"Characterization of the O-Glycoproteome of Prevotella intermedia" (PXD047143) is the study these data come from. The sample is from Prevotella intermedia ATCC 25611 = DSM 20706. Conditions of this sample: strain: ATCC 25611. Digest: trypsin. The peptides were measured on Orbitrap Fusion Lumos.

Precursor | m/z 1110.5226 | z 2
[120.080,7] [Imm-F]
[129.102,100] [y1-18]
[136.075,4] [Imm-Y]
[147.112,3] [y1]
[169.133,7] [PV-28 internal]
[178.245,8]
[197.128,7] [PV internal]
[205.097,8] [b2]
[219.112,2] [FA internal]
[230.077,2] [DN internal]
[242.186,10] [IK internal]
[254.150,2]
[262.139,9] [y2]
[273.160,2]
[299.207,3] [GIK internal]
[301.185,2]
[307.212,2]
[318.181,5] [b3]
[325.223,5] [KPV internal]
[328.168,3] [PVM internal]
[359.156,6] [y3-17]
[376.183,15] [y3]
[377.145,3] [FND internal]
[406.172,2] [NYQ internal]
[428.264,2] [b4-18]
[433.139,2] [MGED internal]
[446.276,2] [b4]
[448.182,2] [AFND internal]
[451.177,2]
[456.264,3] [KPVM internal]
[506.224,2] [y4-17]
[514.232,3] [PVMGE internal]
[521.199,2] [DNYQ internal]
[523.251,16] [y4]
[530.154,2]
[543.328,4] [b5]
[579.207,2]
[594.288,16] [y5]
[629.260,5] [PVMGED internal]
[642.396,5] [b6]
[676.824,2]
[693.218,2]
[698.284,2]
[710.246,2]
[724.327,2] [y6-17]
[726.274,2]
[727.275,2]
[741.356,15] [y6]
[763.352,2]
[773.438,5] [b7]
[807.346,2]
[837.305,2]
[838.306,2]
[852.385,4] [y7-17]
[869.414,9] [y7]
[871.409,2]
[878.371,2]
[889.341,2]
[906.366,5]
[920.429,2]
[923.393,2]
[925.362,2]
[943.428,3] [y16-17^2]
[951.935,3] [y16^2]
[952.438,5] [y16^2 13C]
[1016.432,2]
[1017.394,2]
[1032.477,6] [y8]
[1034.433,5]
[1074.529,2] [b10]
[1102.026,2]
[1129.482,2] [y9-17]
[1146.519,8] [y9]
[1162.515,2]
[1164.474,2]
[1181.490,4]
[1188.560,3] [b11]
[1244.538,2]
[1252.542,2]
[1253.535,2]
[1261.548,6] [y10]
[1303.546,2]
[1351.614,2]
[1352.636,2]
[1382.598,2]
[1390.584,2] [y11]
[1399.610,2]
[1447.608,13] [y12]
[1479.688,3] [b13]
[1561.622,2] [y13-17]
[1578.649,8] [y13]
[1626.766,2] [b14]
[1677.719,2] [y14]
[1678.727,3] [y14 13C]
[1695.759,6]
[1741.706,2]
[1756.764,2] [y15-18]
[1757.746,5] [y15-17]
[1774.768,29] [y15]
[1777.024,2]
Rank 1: FGIKPVMGEDNYQFAFNDK
Match confidence: firm, 99%
Other candidates: none
Chemical formula: C102H146N24O30S | Mass error: -2.3 ppm | Bonds covered: 17 of 18 | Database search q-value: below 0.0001 | Precursor neutral mass: 2219.031 Da | Residues the ladder does not order: F1-G2